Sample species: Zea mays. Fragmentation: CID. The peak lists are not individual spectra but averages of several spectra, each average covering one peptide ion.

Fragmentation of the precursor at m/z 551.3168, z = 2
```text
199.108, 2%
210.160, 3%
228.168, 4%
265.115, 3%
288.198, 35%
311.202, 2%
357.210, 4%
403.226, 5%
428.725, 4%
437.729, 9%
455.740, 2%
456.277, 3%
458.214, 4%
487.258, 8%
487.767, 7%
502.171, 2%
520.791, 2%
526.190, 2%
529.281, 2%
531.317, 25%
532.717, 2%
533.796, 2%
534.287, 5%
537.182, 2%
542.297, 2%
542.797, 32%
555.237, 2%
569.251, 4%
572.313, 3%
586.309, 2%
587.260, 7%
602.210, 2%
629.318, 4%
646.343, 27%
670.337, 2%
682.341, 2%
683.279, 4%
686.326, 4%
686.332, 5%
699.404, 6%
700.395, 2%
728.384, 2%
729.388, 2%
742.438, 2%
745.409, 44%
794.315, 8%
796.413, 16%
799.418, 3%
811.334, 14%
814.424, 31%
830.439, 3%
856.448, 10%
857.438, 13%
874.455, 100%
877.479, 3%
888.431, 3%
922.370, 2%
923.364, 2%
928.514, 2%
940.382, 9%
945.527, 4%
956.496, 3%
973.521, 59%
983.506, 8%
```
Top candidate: KVEVDKDLR, 0.99
PTMs: none
Bond coverage: 7 of 8
Stretches of unproven order: L8-R9
Fragment matches:
y2 288.198
y3 403.226
y4 531.317
y5 646.343
y6 745.409
y7 874.455
y7(2+) 437.729
y8 973.521
y8(2+) 487.258
b2 228.168
b3 357.210
b4 456.277
b6 699.404
b7 814.424
y5-NH3 629.318
y6-NH3 728.384
y7-H2O 856.448
y7-NH3 857.438
y7-H2O(2+) 428.725
y8-NH3 956.496
b2-H2O 210.160
b7-H2O 796.413
b8-NH3(2+) 455.740
prec-H2O(2+) 542.297
prec-NH3(2+) 542.797
internal-VDKD 458.214
y8(2+) 13C 487.767
b6 13C 700.395